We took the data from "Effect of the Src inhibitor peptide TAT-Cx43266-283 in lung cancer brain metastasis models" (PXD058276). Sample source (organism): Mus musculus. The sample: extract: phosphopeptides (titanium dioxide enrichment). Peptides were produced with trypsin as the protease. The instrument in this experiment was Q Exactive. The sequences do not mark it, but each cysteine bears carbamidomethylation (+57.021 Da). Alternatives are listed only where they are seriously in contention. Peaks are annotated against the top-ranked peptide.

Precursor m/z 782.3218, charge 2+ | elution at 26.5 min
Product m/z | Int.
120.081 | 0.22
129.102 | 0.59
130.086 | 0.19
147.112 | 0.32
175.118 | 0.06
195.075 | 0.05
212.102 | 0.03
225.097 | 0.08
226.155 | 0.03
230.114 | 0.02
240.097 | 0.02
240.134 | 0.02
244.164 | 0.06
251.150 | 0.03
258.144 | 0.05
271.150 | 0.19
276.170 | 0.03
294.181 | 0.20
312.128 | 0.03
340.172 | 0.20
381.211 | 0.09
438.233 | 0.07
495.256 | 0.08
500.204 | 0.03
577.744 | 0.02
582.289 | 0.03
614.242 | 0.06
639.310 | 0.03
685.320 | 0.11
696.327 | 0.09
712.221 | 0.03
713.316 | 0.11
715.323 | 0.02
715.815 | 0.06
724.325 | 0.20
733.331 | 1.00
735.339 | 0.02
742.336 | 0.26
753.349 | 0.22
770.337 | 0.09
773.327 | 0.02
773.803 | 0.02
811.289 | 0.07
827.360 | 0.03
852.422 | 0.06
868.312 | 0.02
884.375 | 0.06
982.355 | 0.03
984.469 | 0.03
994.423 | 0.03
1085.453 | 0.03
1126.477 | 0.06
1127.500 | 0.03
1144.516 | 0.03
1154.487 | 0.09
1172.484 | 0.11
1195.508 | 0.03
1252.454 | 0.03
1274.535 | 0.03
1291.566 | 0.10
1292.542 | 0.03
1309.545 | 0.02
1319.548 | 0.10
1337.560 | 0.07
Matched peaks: 120.081 (immonium F) | 129.102 (y1-H2O) | 130.086 (y1-NH3) | 147.112 (y1) | 271.150 (b2) | 276.170 (y2-H2O) | 294.181 (y2) | 340.172 (b3-H3PO4) | 381.211 (y3) | 438.233 (y4) | 495.256 (y5) | 500.204 (b4-H3PO4) | 582.289 (y6) | 614.242 (b5-H3PO4) | 639.310 (y7) | 696.327 (y8) | 712.221 (b5) | 713.316 (b6-H3PO4) | 733.331 (p-H3PO4(2+)) | 735.339 (y9-H2O) | 753.349 (y9) | 770.337 (b7-H3PO4) | 773.803 (p-NH3(2+)) | 811.289 (b6) | 827.360 (b8-H3PO4) | 852.422 (y10) | 868.312 (b7) | 884.375 (b9-H3PO4) | 982.355 (b9) | 1085.453 (b12-H3PO4) | 1172.484 (b13-H3PO4) | 1195.508 (y13-H3PO4) | 1252.454 (b13-H2O) | 1309.545 (y14-H3PO4) | 1319.548 (b14-H3PO4)
Putative peptide: RNS[Phospho]CNVGGGSGGSFK (prob. 99%)
Modifications: phosphorylation on S3
Monoisotopic mass: 1562.6297 Da
Mass error: -0.4 ppm
Share of listed intensity explained: 73%
Bonds covered: 11 of 14
Taxon: Mus musculus